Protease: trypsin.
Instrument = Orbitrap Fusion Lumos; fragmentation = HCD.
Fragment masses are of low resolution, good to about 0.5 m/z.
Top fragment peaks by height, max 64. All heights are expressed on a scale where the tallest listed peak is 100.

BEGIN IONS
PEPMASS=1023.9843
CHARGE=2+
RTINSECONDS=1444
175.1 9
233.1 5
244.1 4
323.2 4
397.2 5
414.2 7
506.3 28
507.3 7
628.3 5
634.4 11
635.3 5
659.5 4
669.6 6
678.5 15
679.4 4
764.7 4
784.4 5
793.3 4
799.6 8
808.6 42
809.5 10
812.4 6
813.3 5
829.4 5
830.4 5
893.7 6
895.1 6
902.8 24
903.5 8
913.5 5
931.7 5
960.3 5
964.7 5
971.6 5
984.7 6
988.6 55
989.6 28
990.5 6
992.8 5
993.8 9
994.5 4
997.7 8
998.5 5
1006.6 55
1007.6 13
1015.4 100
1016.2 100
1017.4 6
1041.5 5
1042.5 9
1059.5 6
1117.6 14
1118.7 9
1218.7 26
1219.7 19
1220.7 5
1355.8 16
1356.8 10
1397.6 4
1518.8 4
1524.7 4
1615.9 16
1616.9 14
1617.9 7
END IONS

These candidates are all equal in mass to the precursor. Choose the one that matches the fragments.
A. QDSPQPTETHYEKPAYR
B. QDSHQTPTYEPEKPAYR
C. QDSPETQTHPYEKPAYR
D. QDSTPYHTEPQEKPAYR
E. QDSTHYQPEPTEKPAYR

Choice D (QDSTPYHTEPQEKPAYR). Matched fragment ions of the b and y series: 7 for A, 8 for B, 6 for C, 16 for D and 8 for E.

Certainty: 0.99
Assigned peaks:
| m/z | ion |
|---|---|
| 175.1 | y(1) |
| 244.1 | b(2) |
| 414.2 | b(4)-H2O |
| 506.3 | y(4) |
| 507.3 | y(4) M+1 |
| 634.4 | y(5) |
| 635.3 | y(5) M+1 |
| 678.5 | y(11)(2+) |
| 799.6 | y(13)-H2O(2+) |
| 808.6 | y(13)(2+) |
| 812.4 | b(7)-NH3 |
| 829.4 | b(7) |
| 902.8 | y(15)(2+) |
| 913.5 | b(8)-NH3 |
| 971.6 | y(8)-NH3 |
| 988.6 | y(8) |
| 989.6 | y(8) M+1 |
| 1015.4 | precursor-H2O(2+) |
| 1041.5 | b(9)-H2O |
| 1042.5 | b(9)-NH3 |
| 1059.5 | b(9) |
| 1117.6 | y(9) |
| 1118.7 | y(9) M+1 |
| 1218.7 | y(10) |
| 1219.7 | y(10) M+1 |
| 1355.8 | y(11) |
| 1356.8 | y(11) M+1 |
| 1518.8 | y(12) |
| 1524.7 | b(13)-NH3 |
| 1615.9 | y(13) |
| 1616.9 | y(13) M+1 |